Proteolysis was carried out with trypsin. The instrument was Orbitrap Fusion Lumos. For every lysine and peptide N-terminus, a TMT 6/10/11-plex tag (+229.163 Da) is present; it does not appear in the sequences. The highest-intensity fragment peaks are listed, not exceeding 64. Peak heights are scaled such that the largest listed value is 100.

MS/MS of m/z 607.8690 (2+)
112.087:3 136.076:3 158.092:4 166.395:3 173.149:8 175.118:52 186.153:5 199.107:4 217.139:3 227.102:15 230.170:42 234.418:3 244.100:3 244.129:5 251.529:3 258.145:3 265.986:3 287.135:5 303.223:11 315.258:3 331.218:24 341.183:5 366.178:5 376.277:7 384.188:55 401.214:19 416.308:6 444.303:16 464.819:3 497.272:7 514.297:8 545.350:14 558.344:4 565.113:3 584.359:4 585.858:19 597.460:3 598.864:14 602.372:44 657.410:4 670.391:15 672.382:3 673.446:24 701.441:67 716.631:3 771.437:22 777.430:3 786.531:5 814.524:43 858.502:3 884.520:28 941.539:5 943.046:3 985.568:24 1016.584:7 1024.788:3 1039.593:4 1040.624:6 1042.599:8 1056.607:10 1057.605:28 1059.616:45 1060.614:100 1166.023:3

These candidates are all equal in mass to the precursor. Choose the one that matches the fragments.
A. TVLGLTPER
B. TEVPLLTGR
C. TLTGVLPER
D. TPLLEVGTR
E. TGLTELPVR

C, namely TLTGVLPER. Matched ions (b and y): 6 for A, 4 for B, 13 for C, 4 for D and 6 for E.

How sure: 99%
Peak identities:
  112.09 immonium R-NH3
  158.09 y1-NH3
  175.12 y1
  199.11 internal PE-CO
  227.10 internal PE
  230.17 whole tag
  258.15 internal TGV
  287.14 y2-NH3
  303.22 a1
  331.22 b1
  384.19 y3-NH3
  401.21 y3
  416.31 a2
  444.30 b2
  497.27 y4-NH3
  514.30 y4
  545.35 b3
  584.36 b4-H2O
  598.86 parent-H2O²⁺
  602.37 b4
  670.39 y6
  673.45 a5
  701.44 b5
  771.44 y7
  786.53 a6
  814.52 b6
  884.52 y8
  1040.62 b8